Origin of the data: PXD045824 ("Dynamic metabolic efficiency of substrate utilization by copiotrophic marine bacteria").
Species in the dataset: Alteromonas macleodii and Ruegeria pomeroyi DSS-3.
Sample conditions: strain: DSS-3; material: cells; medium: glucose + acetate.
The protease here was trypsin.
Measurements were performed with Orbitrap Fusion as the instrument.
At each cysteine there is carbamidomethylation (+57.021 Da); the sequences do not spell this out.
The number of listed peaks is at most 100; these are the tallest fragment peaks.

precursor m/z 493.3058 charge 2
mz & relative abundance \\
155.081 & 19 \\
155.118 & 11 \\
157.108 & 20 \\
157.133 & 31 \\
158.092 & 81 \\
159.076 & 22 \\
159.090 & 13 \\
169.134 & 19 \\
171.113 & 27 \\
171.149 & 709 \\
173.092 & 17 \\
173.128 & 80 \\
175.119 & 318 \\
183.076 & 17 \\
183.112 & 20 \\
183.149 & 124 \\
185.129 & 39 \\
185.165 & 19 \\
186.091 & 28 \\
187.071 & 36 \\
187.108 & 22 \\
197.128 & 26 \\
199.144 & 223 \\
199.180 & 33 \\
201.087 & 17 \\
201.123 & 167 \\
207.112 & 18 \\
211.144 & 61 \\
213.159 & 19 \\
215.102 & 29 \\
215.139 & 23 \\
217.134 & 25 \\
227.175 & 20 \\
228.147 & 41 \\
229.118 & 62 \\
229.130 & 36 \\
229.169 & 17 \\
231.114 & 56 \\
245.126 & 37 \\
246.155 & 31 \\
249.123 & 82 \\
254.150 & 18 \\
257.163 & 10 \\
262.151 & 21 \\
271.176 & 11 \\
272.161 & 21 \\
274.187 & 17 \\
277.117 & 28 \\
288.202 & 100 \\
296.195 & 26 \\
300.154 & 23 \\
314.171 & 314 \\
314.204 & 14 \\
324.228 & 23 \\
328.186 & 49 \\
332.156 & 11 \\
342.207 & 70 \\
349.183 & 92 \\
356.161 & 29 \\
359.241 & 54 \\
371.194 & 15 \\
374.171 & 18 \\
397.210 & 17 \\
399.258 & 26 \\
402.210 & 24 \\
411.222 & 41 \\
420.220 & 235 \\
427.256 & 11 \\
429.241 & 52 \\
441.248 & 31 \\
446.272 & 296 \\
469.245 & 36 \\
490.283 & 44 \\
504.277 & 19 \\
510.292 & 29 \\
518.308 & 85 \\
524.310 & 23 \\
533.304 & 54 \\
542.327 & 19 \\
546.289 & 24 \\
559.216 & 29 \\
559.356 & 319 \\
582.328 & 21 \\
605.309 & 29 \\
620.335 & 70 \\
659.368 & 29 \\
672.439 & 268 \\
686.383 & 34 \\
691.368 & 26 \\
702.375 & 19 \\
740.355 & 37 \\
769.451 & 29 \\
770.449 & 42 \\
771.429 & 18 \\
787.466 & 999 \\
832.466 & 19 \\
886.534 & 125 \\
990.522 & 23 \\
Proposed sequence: VVDLLSLAR 0.99
Modified residues: none | Calculated mass: 984.5968 Da | Precursor error: +0.3 ppm | Backbone bonds with an ion: 8 of 8 | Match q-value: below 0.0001 | Source protein: YlxR domain-containing protein (SPO0062, Q5LWL3) | Organism: Ruegeria pomeroyi | Observed mass: 984.597 Da
Ions assigned:
  157.11 y(1)-H2O
  157.13 internal LA-CO
  158.09 y(1)-NH3
  171.15 a(2)
  173.13 internal LS-CO
  175.12 y(1)
  183.11 internal LS-H2O
  185.13 internal LA
  187.11 internal VD-CO
  199.14 b(2)
  199.18 internal LL-CO
  201.12 internal LS
  215.10 internal VD
  227.18 internal LL
  228.15 y(2)-H2O
  229.12 internal DL
  229.13 y(2)-NH3
  246.16 y(2)
  254.15 internal SLA-H2O
  271.18 y(5)-H2O++
  272.16 internal SLA
  314.17 b(3)
  328.19 internal VDL
  359.24 y(3)
  399.26 a(4)
  427.26 b(4)
  429.24 y(4)-NH3
  446.27 y(4)
  542.33 y(5)-NH3
  559.36 y(5)
  672.44 y(6)
  769.45 y(7)-H2O
  787.47 y(7)
  886.53 y(8)